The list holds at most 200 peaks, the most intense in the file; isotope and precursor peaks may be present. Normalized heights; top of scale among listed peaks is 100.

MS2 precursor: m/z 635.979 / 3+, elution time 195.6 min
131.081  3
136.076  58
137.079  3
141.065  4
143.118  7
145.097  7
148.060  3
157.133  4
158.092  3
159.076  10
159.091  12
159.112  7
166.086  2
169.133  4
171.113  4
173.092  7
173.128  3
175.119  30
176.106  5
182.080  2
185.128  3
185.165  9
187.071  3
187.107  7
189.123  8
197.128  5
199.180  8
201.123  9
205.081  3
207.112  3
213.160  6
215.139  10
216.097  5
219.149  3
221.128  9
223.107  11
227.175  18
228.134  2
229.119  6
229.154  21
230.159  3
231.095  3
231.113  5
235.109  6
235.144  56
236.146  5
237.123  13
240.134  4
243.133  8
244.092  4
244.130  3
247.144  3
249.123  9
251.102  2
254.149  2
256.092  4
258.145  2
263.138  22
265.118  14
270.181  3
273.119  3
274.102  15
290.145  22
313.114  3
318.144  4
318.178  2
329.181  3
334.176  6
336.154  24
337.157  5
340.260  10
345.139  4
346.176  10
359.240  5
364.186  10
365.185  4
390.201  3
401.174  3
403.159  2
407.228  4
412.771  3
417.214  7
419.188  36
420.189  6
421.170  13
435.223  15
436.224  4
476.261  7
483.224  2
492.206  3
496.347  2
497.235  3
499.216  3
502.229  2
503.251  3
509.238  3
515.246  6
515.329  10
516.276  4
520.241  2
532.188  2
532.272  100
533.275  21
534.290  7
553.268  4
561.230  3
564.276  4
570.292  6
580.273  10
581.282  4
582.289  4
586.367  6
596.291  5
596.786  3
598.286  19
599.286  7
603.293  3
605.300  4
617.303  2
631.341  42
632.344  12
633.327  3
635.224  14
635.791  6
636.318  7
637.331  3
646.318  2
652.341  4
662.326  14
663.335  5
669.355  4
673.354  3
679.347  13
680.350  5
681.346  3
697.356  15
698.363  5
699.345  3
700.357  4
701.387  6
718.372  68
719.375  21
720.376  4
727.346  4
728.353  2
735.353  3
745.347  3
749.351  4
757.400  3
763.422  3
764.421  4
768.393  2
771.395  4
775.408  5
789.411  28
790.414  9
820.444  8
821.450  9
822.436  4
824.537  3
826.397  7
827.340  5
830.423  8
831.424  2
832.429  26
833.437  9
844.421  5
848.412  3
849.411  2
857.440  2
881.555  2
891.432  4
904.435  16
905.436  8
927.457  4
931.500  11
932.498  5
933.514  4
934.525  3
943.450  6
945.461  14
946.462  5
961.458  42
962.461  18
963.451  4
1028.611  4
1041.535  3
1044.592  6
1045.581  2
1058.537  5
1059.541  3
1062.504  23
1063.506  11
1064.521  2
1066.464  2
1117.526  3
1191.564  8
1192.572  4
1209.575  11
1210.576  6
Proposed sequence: YVTYAVFTGDASILDDR [probable, 95%]
PTMs: none | Formula: C86H128N20O29 | Monoisotopic mass: 1904.9156 Da | Backbone bonds with an ion: 12 of 16
Assignments: 131.081 [internal TG-CO], 136.076 [immonium Y], 137.079 [immonium Y isotope], 141.065 [internal TG-H2O], 143.118 [internal AV-CO], 158.092 [y1-NH3], 159.076 [internal TG], 171.113 [internal AV], 173.128 [internal VT-CO], 175.119 [y1], 187.071 [internal DA], 199.180 [internal IL-CO], 201.123 [internal VT], 207.112 [internal YA-CO], 219.149 [internal VF-CO], 221.128 [internal FT-CO], 227.175 [internal IL], 229.119 [internal LD], 231.113 [internal FT-H2O], 235.109 [internal YA], 235.144 [a2], 236.146 [a2 isotope], 237.123 [internal TY-CO], 244.092 [internal GDA], 247.144 [internal VF], 249.123 [internal FT], 256.092 [internal TGD-H2O], 263.138 [b2], 265.118 [internal TY], 273.119 [y2-NH3], 274.102 [internal TGD], 290.145 [y2], 318.144 [internal TYA-H2O], 318.178 [internal AVF], 334.176 [internal YAV], 336.154 [internal TYA], 337.157 [internal TYA isotope], 345.139 [internal TGDA], 346.176 [b3-H2O], 364.186 [b3], 421.170 [internal FTGD], 435.223 [internal VTYA], 436.224 [internal VTYA isotope], 509.238 [b4-H2O], 570.292 [a5], 580.273 [b5-H2O], 581.282 [b5-H2O isotope], 596.291 [y11-H2O^2+], 598.286 [b5], 599.286 [b5 isotope], 631.341 [y5], 632.344 [y5 isotope], 669.355 [a6], 679.347 [b6-H2O], 680.350 [b6-H2O isotope], 697.356 [b6], 698.363 [b6 isotope], 700.357 [y6-H2O], 718.372 [y6], 719.375 [y6 isotope], 720.376 [y6 2nd isotope], 771.395 [y7-H2O], 789.411 [y7], 790.414 [y7 isotope], 844.421 [b7], 904.435 [y8], 905.436 [y8 isotope], 927.457 [b8-H2O], 943.450 [y9-H2O], 945.461 [b8], 946.462 [b8 isotope], 961.458 [y9], 962.461 [y9 isotope], 1062.504 [y10], 1063.506 [y10 isotope], 1117.526 [b10], 1191.564 [y11-H2O], 1192.572 [y11-H2O isotope], 1209.575 [y11], 1210.576 [y11 isotope]

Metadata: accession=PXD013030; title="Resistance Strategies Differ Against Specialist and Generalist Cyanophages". Conditions of this sample: organism: Synechococcus; treatment: cyanophage infection. Digest: trypsin. Fragment spectra were generated by HCD and measured on Q Exactive.